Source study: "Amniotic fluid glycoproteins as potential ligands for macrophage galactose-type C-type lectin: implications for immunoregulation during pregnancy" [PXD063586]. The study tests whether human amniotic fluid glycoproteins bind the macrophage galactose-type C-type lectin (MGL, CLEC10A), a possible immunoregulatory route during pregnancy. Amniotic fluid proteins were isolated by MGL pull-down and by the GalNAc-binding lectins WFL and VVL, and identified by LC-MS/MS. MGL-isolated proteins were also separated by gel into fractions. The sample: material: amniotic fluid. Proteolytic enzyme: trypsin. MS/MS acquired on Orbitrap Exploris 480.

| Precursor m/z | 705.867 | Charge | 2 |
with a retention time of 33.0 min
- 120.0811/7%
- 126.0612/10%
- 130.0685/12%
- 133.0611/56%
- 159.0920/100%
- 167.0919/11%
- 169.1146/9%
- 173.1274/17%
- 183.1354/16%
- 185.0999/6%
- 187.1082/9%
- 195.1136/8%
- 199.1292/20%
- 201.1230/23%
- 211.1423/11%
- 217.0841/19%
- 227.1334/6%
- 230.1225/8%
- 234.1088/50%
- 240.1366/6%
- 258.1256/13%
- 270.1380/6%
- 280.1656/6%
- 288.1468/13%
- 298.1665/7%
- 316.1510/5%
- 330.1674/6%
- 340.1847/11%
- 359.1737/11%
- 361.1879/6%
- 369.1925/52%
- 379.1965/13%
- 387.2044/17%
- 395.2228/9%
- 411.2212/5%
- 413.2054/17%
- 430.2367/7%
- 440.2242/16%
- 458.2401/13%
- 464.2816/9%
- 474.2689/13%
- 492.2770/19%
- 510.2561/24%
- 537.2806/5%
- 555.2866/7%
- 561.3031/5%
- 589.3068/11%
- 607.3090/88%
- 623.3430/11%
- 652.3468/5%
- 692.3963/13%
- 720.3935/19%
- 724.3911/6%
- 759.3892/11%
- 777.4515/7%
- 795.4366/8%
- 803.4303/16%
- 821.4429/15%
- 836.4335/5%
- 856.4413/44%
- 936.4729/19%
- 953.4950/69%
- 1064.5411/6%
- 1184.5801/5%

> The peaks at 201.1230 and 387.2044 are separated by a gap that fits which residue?
The two peaks differ by 186.0814; this matches tryptophan (W), residue mass 186.0793.

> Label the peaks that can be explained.
y1 (133.0611) | imm W (159.0920) | a2 (173.1274) | PP internal (195.1136) | b2 (201.1230) | y2-NH3 (217.0841) | y2 (234.1088) | WA internal (258.1256) | SID internal (316.1510) | y3-NH3 (330.1674) | TWA internal (359.1737) | b3-H2O (369.1925) | PPPS internal (379.1965) | b3 (387.2044) | PSID internal (413.2054) | b4 (458.2401) | PPSID internal (510.2561) | b5-H2O (537.2806) | PPPSID internal (607.3090) | PPSIDL internal (623.3430) | b6 (652.3468) | y7 (759.3892) | b8 (836.4335) | y8 (856.4413) | y9-NH3 (936.4729) | y9 (953.4950) | b10 (1064.5411)

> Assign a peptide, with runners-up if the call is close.
VTWAPPPSIDLTN
Reliability: 0.99